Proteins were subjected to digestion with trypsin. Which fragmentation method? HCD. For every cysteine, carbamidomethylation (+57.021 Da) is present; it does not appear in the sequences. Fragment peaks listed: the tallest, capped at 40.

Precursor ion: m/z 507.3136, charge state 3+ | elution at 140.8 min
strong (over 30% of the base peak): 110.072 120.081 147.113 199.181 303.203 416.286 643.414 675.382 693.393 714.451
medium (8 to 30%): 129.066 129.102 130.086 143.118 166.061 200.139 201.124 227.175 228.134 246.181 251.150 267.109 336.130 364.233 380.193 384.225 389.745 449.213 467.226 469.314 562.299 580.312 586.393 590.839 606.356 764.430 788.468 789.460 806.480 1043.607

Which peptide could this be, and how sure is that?
LLIHQ[Deamidated]SLAGGIIGVK
ID confidence: almost certain

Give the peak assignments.
643.414 y(7)
303.203 y(3)
693.393 b(6)
416.286 y(4)
714.451 y(8)
199.181 a(2)
110.072 imm H
147.113 y(1)
675.382 b(6)-H2O
586.393 y(6)
590.839 y(12) 2+
251.150 int IH
227.175 b(2)
129.102 y(1)-H2O
788.468 b(7)-H2O
267.109 int HQ[Deamidated]
130.086 y(1)-NH3
201.124 int SL
806.480 b(7)
228.134 int GGI
1043.607 y(11)
467.226 int IHQ[Deamidated]S
606.356 b(5)
246.181 y(2)
380.193 int IHQ[Deamidated]
129.066 int AG
364.233 int LIH

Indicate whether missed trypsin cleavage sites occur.
No site was missed.

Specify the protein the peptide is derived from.
Heterogeneous nuclear ribonucleoprotein K (HNRNPK, P61978), residues 149 to 163.

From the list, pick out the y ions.
y1, y2, y3, y4, y6, y7, y8, y11 and y12.